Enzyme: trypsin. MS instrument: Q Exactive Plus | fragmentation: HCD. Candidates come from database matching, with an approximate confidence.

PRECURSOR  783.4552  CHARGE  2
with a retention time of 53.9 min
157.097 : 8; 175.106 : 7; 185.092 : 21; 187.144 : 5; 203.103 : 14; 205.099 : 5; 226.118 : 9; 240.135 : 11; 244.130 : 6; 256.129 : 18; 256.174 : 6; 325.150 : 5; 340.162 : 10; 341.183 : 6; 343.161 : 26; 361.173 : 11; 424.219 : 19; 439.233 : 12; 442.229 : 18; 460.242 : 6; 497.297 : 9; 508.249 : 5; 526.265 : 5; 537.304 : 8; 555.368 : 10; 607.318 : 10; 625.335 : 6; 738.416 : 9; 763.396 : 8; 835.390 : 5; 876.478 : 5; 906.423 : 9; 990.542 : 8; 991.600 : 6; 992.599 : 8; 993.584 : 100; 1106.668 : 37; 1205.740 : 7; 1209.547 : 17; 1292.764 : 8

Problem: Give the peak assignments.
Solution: 256.17 y2, 555.37 y5, 993.58 y9, 497.30 y9^2+, 1106.67 y10, 1205.74 y11, 1292.76 y12, 203.10 b2, 361.17 b4, 460.24 b5, 185.09 b2-H2O, 256.13 b3-H2O, 343.16 b4-H2O, 442.23 b5-H2O, 175.11 a2, 340.16 internal PNQ, 439.23 internal PNQV, 526.27 internal PNQVS, 625.34 internal PNQVSV

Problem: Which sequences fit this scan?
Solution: TTASVLPNQVSVITK(+8) [99%]

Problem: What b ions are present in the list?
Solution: b2, b4 and b5.

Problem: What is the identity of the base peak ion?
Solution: m/z 993.584 corresponds to y9, i.e. the last 9 residues (PNQVSVITK), charge 1+.